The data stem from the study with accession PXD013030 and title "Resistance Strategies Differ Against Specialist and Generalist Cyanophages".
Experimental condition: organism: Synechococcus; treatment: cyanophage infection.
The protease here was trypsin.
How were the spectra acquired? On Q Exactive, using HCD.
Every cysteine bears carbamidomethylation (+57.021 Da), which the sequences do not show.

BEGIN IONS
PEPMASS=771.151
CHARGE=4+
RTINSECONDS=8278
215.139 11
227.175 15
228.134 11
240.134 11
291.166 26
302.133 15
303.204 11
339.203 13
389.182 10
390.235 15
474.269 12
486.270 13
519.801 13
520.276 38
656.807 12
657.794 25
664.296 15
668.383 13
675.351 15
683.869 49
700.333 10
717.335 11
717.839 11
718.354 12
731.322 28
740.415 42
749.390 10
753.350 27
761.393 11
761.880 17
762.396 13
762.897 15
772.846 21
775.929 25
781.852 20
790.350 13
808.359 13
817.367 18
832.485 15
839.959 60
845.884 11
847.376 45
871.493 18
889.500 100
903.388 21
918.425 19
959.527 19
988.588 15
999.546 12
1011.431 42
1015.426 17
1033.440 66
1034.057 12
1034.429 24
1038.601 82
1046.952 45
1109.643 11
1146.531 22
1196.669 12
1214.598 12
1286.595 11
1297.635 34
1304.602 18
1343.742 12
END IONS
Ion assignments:
  303.20 y3
  675.35 b13-NH3++
  683.87 b13++
  740.42 b14++
  775.93 b15++
  790.35 y7
  839.96 b16++
  847.38 y8
  889.50 b17++
  918.43 y9
  959.53 b19-H2O++
  1015.43 y10-H2O
  1033.44 y10
  1146.53 y11
  1286.60 y13-H2O
  1304.60 y13
Putative peptide: IKEQAKPIADSNAIAQVGTIS[Formyl]AGNDEEVGK
Reliability: low, 40%
Alternative assignments: other, low, 60%
Measured neutral mass: 3080.575 Da